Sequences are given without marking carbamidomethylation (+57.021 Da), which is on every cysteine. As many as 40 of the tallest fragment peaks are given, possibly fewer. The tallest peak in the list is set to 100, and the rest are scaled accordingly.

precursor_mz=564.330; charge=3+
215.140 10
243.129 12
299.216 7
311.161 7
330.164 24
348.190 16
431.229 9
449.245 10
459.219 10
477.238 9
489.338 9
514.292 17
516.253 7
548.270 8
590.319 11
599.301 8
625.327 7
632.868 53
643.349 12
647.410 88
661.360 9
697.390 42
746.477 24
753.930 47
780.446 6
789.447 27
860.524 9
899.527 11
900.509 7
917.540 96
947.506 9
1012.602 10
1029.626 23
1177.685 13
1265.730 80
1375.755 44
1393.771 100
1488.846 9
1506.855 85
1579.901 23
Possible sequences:
1. LALESFLGNVGTTLKK [0.99]
Mods: none
Chemical formula: C77H131N19O23
Calculated monoisotopic mass: 1689.9665 Da
Intensity explained: 77%
Bonds covered: 11 of 15
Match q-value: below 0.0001
Order not shown by the fragments: G11-T12, T13-K16
Peak labels:
489.338 y4
647.410 y6
746.477 y7
860.524 y8
917.540 y9
1177.685 y11
632.868 y12 2+
1393.771 y13
697.390 y13 2+
1506.855 y14
753.930 y14 2+
789.447 y15 2+
514.292 b5
661.360 b6
899.527 y9-H2O
900.509 y9-NH3
1012.602 y10-H2O
1375.755 y13-H2O
1488.846 y14-H2O
780.446 y15-H2O 2+
643.349 b6-H2O
215.140 TL internal
330.164 LES internal
348.190 SFL internal
477.238 LESF internal

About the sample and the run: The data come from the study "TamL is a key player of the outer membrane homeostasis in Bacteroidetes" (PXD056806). The sample is from Flavobacterium johnsoniae. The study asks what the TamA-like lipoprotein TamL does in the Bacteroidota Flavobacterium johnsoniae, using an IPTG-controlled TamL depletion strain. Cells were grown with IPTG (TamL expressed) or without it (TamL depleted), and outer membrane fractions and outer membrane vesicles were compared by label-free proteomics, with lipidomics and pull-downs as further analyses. Conditions of this sample: medium: CYE medium. The peptides come from proteins digested with trypsin. The data come from timsTOF Pro.